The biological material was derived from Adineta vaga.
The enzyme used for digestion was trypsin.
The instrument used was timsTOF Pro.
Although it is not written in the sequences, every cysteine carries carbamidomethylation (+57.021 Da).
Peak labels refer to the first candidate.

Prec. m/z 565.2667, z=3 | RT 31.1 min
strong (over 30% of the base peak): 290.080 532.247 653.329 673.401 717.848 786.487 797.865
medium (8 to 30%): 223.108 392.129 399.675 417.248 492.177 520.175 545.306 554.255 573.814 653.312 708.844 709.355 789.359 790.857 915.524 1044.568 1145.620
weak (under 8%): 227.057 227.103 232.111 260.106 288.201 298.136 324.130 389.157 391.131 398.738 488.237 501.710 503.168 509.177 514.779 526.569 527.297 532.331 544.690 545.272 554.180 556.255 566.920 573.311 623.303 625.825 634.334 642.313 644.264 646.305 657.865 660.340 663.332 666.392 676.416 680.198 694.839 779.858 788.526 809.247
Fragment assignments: 288.20: y2; 417.25: y3; 545.31: y4; 673.40: y5; 786.49: y6; 915.52: y7; 1044.57: y8; 1145.62: y9; 573.31: y9²⁺; 653.33: y10²⁺; 717.85: y11²⁺; 797.87: y12²⁺; 532.25: y12³⁺; 260.11: b2; 527.30: y4-H2O; 708.84: y11-H2O²⁺; 789.36: y12-NH3²⁺; 232.11: a2; 290.08: CE internal; 391.13: ECT internal; 520.18: ECTE internal; 573.81: y9²⁺ 13C
Putative IDs: {"VCECTEELKQELR": "firm, 99%"}
Modifications: only the fixed ones | Molecular formula: C68H116N20O26S2 | Mass error: -1.7 ppm | Cleavages seen: 11 of 12 | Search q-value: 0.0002 | Measured neutral mass: 1692.778 Da | Order not fixed by the main ion series: L12-R13